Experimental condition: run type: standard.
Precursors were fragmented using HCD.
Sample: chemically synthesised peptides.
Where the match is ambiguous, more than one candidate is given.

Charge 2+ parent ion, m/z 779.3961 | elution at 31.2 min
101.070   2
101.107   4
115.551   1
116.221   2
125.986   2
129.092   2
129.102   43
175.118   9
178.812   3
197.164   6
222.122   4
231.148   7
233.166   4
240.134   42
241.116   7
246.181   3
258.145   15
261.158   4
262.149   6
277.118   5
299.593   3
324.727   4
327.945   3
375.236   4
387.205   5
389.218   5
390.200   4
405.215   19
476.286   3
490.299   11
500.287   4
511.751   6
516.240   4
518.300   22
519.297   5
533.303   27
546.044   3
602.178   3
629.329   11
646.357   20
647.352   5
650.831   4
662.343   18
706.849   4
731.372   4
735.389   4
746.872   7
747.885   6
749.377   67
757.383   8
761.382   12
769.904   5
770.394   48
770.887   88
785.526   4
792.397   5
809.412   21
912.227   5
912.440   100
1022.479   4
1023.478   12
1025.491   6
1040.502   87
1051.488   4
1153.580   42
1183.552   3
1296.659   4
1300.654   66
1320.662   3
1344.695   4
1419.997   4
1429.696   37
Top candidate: KEFLQYSEGTLSR
Reliability: almost certain
Monoisotopic mass: 1556.7835 Da; Intensity explained: 84%; Bonds covered: 12 of 12; Residues whose order the peaks leave open: none
Explained peaks: 101.070 is Imm-Q | 101.107 is a1 | 175.118 is y1 | 233.166 is int(FL-CO) | 240.134 is b2-H2O | 241.116 is b2-NH3 | 258.145 is b2 | 261.158 is int(FL) | 262.149 is y2 | 277.118 is int(EF) | 375.236 is y3 | 387.205 is b3-H2O | 389.218 is int(FLQ) | 390.200 is int(EFL) | 405.215 is b3 | 476.286 is y4 | 490.299 is a4 | 500.287 is b4-H2O | 511.751 is y9-H2O 2+ | 518.300 is b4 | 533.303 is y5 | 629.329 is b5-NH3 | 646.357 is b5 | 650.831 is y11 2+ | 662.343 is y6 | 706.849 is y12-NH3 2+ | 731.372 is y7-H2O | 749.377 is y7 | 770.394 is precursor-H2O 2+ | 770.887 is precursor-NH3 2+ | 792.397 is b6-NH3 | 809.412 is b6 | 912.440 is y8 | 1022.479 is y9-H2O | 1023.478 is y9-NH3 | 1025.491 is b8 | 1040.502 is y9 | 1153.580 is y10 | 1183.552 is b10 | 1296.659 is b11 | 1300.654 is y11 | 1429.696 is y12